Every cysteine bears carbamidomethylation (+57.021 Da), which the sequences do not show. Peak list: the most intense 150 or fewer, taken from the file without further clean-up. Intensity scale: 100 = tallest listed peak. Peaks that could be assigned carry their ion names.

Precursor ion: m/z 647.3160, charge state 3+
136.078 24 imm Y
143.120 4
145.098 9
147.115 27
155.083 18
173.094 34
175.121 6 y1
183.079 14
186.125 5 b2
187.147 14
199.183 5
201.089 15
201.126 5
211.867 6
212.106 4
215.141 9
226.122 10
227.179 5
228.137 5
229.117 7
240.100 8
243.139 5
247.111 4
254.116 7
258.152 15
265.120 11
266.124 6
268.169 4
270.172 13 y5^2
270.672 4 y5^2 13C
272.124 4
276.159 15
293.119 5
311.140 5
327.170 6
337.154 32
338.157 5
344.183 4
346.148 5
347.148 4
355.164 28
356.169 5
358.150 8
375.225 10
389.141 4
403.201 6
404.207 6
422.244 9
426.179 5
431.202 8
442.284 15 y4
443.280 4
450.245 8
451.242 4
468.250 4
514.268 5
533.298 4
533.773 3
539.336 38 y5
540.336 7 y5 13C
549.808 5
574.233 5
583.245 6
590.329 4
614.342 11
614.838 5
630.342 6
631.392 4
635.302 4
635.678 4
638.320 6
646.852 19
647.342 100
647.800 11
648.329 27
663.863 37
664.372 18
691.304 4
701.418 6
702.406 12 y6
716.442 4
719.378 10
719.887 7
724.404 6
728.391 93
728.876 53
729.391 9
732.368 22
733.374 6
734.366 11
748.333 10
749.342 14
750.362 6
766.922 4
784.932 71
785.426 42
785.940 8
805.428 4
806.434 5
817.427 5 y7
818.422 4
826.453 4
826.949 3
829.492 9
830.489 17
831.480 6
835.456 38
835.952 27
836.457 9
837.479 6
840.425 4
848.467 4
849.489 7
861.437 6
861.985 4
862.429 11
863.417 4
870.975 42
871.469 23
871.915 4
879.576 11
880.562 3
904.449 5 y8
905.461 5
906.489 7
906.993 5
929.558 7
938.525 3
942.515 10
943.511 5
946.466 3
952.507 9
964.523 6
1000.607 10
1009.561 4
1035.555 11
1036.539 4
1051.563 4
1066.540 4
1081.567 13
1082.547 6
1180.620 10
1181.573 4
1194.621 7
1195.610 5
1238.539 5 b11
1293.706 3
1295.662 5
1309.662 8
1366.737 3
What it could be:
1) GKPMCVESFSDYPPLGR (90%)
Modified residues: only the fixed ones | Molecular formula: C85H130N22O26S2 | Calculated mass: 1938.8968 Da | Mass error: +15.1 ppm | Matched intensity: 8% | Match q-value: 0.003 | Precursor neutral mass: 1938.926 Da | Peptide ends: one end was not made by the enzyme

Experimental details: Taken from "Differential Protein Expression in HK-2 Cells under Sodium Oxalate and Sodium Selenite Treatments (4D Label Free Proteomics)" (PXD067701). The origin of the sample is Homo sapiens. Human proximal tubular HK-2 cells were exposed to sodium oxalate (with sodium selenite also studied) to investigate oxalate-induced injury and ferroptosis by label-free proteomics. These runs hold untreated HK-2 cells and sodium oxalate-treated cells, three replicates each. The sample: strain: HK-2; material: cells. The protease here was trypsin. Peptides were fragmented with HCD and the spectra were recorded on Q Exactive.